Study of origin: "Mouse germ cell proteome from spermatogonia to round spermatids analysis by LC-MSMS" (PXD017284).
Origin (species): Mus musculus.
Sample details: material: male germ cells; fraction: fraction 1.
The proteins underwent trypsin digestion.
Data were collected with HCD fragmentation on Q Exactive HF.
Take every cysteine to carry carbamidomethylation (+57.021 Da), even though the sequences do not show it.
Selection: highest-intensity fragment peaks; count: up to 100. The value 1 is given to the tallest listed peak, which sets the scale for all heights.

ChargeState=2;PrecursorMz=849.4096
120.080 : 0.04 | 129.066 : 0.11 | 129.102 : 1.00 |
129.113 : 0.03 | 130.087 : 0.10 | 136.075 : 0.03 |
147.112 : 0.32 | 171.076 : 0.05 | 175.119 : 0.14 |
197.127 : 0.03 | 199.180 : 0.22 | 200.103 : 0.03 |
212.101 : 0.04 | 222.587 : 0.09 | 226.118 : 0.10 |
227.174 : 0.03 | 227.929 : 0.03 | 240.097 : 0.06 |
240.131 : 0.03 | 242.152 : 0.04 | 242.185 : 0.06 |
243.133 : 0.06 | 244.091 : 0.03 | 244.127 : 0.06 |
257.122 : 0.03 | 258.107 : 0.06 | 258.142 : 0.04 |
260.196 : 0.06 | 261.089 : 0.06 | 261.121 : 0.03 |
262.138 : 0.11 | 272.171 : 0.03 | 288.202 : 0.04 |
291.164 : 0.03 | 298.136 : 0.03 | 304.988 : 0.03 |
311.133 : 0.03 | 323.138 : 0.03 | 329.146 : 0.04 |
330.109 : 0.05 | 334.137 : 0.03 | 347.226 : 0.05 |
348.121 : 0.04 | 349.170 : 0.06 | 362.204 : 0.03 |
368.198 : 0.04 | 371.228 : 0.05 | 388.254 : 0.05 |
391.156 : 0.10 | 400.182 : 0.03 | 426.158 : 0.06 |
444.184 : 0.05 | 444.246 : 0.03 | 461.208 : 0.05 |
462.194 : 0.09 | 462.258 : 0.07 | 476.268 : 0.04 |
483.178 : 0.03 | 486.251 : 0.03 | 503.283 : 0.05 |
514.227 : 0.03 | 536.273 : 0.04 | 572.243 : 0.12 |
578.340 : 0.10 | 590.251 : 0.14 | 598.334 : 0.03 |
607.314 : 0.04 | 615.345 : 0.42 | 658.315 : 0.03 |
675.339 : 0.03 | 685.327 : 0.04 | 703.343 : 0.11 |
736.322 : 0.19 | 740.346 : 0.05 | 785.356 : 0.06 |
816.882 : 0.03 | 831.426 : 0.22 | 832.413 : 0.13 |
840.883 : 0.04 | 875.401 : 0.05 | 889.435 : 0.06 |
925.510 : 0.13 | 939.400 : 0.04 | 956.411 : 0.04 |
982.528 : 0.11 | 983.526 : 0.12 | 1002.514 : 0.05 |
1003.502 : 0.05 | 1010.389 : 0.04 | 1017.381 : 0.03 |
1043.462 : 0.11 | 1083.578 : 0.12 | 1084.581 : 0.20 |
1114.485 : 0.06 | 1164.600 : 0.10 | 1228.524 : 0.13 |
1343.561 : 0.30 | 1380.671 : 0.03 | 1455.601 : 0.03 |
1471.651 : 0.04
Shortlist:
#1 LIKN(deam)NASTDYDLSDK	0.95
Matched intensity: 37% | Bonds covered: 11 of 14 | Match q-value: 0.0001
Peak assignments: y1-H2O = 129.102, y1-NH3 = 130.087, immonium Y = 136.075, y1 = 147.112, a2 = 199.180, b2 = 227.174, y2-H2O = 244.127, y2 = 262.138, y3 = 349.170, y4-H2O = 444.246, y4 = 462.258, b12++ = 675.339, y13++ = 736.322, y6 = 740.346, y8-NH3 = 939.400, y8 = 956.411, y9 = 1043.462, y10 = 1114.485, y11 = 1228.524, y12 = 1343.561, y13 = 1471.651